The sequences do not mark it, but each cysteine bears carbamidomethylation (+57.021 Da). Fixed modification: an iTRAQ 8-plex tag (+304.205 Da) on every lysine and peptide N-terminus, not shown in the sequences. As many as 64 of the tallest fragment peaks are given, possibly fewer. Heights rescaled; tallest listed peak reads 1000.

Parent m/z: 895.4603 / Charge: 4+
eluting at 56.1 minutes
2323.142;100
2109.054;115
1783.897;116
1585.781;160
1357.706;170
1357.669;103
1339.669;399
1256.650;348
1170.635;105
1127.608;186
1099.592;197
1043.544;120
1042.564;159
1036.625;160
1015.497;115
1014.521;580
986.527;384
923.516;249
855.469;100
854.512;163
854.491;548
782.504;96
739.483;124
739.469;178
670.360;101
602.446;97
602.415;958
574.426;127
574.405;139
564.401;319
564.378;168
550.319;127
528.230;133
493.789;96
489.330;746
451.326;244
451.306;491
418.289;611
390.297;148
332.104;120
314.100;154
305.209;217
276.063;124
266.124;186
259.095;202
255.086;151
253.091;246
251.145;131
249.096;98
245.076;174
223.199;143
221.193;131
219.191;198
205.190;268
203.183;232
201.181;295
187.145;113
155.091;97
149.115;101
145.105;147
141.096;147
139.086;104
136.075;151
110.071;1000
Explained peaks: 110.071 (imm. H); 602.415 (b3); 489.330 (b2); 418.289 (b1); 1014.521 (b6); 1339.669 (b9-H2O); 986.527 (a6); 1256.650 (b8); 564.401 (y2); 253.091 (internal-HD); 451.326 (y1); 305.209 (intact tag); 1127.608 (b7); 266.124 (internal-HQ); 245.076 (internal-DE); 1357.706 (b9); 854.512 (b5); 1585.781 (b11); 1042.564 (y6); 136.075 (imm. Y); 390.297 (a1); 574.426 (a3); 276.063 (internal-DC); 739.483 (b4); 332.104 (internal-DES); 1783.897 (b13-H2O); 2109.054 (y15); 1015.497 (b15²⁺); 1170.635 (y7); 670.360 (b9-H2O²⁺); 2323.142 (y17)
Ranked matches: {"IALHDCLETIDESLDELHQAYEDIK": 0.99}
Mass error: +1.4 ppm; Explained intensity: 60%; Cleavages seen: 16 of 24; Neutral mass: 3577.812 Da; Stretches of unproven order: E12-D15, E16-H18, A20-D23

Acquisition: Sample organism: Arachis hypogaea. Experimental condition: run type: fraction series; material: shell; extract: high-pH reversed-phase peptide fraction; itraq channels: mixed treatment conditions. Peptides were generated by digestion with trypsin. The peptides were measured on TripleTOF 5600.